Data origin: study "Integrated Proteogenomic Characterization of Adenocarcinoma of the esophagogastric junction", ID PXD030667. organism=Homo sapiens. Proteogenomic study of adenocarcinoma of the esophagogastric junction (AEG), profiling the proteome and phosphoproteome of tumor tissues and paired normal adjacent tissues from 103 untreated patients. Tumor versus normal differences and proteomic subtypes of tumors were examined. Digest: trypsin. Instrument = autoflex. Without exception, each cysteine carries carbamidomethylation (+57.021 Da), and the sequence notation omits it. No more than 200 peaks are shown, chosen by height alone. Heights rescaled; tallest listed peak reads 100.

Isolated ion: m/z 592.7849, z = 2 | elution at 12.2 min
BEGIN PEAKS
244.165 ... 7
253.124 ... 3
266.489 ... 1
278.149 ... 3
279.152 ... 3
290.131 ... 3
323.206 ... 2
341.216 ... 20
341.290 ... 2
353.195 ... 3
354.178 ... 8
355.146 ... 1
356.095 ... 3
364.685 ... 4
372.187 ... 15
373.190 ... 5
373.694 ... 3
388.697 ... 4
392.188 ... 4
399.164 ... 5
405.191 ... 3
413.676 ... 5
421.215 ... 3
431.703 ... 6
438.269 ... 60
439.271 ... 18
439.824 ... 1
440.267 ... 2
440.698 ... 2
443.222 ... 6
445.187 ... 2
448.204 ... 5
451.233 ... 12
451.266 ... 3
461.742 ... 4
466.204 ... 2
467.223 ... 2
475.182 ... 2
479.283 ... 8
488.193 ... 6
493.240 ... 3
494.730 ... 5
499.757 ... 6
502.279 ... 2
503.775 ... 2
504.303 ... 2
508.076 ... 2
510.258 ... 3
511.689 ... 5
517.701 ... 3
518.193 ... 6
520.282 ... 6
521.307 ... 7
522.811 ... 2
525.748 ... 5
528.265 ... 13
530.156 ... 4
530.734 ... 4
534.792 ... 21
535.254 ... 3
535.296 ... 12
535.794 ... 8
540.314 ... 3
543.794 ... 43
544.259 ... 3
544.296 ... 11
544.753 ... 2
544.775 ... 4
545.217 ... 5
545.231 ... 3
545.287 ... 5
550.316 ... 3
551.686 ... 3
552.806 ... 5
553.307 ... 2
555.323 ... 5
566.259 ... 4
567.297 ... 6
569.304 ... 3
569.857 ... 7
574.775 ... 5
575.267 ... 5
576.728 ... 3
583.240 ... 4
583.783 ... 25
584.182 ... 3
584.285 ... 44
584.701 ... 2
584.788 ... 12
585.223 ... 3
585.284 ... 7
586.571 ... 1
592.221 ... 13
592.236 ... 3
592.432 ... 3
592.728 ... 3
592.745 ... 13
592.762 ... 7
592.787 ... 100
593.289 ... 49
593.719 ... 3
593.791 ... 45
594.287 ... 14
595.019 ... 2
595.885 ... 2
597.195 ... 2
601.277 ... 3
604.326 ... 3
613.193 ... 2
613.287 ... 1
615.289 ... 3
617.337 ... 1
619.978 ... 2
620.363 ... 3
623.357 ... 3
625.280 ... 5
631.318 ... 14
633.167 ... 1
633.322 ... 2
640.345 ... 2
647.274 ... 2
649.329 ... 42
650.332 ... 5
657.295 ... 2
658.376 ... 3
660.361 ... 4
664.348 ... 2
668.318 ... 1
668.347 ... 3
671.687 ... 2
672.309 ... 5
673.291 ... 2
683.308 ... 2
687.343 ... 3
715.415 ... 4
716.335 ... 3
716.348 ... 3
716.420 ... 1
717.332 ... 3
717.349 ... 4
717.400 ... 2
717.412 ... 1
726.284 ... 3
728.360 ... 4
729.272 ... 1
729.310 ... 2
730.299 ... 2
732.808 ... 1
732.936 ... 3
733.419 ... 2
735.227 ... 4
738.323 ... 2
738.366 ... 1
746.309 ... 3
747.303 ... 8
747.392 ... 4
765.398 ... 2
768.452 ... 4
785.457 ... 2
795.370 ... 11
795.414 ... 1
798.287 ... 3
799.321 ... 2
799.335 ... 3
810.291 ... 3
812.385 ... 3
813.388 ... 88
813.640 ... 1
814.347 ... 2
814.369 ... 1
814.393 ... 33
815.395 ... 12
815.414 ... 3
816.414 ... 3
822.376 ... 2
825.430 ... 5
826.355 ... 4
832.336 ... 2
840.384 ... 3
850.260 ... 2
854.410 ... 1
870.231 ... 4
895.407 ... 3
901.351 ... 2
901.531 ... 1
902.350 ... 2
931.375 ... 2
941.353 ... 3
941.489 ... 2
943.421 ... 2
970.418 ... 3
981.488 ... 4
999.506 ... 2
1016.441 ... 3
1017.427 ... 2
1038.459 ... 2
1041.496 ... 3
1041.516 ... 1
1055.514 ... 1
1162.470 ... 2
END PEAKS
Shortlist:
#1 EGGKPPT(ph)PPPK, 0.99
Monoisotopic mass: 1183.5638 Da
Bonds covered: 9 of 10
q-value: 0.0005
Protein: Pleckstrin homology domain-containing family O member 2 (PLEKHO2, Q8TD55)
Protein's organism: Homo sapiens
Stretches of unproven order: P6-T7
Peak annotations:
244.165 y2
323.206 y3-H2O
341.216 y3
354.178 b4-H2O
372.187 b4
373.190 b4 isotope
413.676 b8-H2O^2+
438.269 y4
439.271 y4 isotope
451.233 b5-H2O
479.283 y10-H3PO4^2+
499.757 y9^2+
521.307 y5-H3PO4
528.265 y10^2+
543.794 precursor-H3PO4^2+
544.296 precursor-H3PO4^2+ isotope
583.783 precursor-H2O^2+
592.787 precursor^2+
593.289 precursor^2+ isotope
593.791 precursor^2+ 2nd isotope
594.287 precursor^2+ 3rd isotope
601.277 y5-H2O
649.329 b7-H3PO4
650.332 b7-H3PO4 isotope
715.415 y7-H3PO4
716.335 y6
716.420 y7-H3PO4 isotope
747.303 b7
795.370 y7-H2O
813.388 y7
826.355 b8-H2O
941.489 y8
981.488 y9-NH3
1038.459 b10
1055.514 y10